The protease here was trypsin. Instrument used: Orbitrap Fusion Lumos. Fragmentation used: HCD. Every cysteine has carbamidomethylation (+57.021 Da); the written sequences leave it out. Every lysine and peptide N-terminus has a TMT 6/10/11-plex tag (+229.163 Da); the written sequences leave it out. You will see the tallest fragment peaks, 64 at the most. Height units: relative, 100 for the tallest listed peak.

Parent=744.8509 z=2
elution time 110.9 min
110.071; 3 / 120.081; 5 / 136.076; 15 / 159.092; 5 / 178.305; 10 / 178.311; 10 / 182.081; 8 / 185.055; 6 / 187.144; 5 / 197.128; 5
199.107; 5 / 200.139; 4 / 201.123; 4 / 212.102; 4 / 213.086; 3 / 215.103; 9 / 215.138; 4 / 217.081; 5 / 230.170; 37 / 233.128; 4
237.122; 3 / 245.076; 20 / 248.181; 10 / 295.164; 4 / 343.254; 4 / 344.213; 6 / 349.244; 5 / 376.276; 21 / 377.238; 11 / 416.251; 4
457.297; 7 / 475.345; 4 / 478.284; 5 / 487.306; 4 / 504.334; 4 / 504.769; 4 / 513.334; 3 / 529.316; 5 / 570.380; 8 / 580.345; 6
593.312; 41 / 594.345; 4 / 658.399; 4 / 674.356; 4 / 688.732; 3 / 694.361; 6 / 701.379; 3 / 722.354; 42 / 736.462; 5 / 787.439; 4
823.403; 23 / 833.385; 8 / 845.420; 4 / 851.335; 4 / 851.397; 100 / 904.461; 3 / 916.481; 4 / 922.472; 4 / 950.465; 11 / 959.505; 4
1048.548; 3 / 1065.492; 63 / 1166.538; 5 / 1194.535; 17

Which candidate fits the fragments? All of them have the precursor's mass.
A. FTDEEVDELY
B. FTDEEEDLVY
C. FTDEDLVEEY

Choice A, FTDEEVDELY.

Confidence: 99%
What each peak is:
- b5, 851.397
- b7, 1065.492
- b4, 722.354
- b3, 593.312
- cleaved tag, 230.170
- a5, 823.403
- internal DE, 245.076
- b8, 1194.535
- immonium Y, 136.076
- b1, 377.238
- b6, 950.465
- internal VD, 215.103
- b5-H2O, 833.385
- y1, 182.081
- a4, 694.361
- b2, 478.284
- internal TD, 217.081
- a8, 1166.538
- immonium F, 120.081
- a1, 349.244
- a6, 922.472
- y2, 295.164